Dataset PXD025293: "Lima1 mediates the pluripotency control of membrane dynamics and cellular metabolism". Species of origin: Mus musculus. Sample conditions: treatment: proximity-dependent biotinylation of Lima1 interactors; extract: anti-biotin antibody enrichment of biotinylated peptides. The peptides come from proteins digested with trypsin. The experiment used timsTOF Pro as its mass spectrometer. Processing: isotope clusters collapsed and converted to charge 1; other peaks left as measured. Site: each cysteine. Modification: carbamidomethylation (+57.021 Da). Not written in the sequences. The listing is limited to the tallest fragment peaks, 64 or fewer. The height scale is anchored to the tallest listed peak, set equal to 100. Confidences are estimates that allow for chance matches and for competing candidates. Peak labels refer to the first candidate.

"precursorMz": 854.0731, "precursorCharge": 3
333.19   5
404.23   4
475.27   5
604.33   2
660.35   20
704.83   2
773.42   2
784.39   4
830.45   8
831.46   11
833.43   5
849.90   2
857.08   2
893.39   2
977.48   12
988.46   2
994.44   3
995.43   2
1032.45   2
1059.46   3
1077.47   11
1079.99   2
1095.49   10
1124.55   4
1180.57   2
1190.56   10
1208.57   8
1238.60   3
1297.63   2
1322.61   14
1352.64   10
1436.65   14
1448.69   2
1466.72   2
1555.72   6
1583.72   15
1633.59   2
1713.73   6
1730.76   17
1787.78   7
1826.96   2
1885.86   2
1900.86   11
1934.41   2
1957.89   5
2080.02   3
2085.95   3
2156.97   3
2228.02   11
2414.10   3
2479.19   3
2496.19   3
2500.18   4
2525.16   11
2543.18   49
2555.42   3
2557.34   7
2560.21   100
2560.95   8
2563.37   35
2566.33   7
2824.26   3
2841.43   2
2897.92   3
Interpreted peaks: 333.19: y2, 404.23: y3, 475.27: y4, 660.35: y6, 773.42: y7, 830.45: y8, 893.39: b7, 977.48: y9, 994.44: b8, 1077.47: b9-H2O, 1095.49: b9, 1124.55: y10, 1180.57: a10, 1190.56: b10-H2O, 1208.57: b10, 1238.60: y11, 1322.61: b11, 1352.64: y12, 1436.65: b12, 1448.69: y13-NH3, 1555.72: a13, 1583.72: b13, 1713.73: b14-NH3, 1730.76: b14, 1787.78: b15, 1900.86: b16, 1957.89: b17, 2085.95: b18, 2156.97: b19, 2228.02: b20, 2414.10: b21, 2560.21: prec
Ranking: {"HQHVFDETTLNNFM[Oxidation]GLGQAAWK": 0.99}
Modified residues: oxidation on M14 | Bonds covered: 15 of 21 | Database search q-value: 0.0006 | Protein match: Fumarylacetoacetase (Fah, P35505) | Position in protein: 58-79 | Organism: Mus musculus | Neutral mass: 2559.197 Da | Order not shown by the fragments: H1-E7